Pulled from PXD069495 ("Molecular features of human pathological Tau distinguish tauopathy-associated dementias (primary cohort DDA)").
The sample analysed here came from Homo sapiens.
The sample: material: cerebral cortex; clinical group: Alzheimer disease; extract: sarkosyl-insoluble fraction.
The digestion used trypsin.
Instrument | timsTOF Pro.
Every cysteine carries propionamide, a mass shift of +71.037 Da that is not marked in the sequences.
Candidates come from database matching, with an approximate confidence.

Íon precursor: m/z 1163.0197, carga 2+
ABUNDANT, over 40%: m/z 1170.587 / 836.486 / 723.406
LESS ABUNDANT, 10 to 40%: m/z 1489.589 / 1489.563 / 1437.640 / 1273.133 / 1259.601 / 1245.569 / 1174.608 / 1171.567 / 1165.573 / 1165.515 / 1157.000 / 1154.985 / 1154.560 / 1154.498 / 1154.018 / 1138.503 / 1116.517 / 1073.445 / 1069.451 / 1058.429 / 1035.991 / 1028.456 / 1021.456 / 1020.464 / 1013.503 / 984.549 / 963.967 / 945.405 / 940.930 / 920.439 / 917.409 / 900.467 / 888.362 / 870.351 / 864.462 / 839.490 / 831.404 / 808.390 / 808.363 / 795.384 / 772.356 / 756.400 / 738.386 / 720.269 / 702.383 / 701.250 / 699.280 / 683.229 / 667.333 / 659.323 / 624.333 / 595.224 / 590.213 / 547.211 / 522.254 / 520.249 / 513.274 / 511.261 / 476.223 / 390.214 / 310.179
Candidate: IGDPQLVICMDCSADTMTNR
How sure: 0.90
Molecular formula: C93H157N27O34S4
Bonds covered: 8 of 19
Protein: Adenylate kinase isoenzyme 5 (AK5, Q9Y6K8)
Measured neutral mass: 2324.025 Da
Residues whose order the peaks leave open: I1-D3, P4-Q5, C9-D11, C12-S13, A14-M17, T18-R20
Interpreted peaks:
390.214  y3
511.261  b5
624.333  b6
723.406  b7
808.363  y7
836.486  b8
1020.464  y17²⁺
1069.451  y9
1154.018  parent-H2O²⁺
1154.498  parent-NH3²⁺
1489.563  y12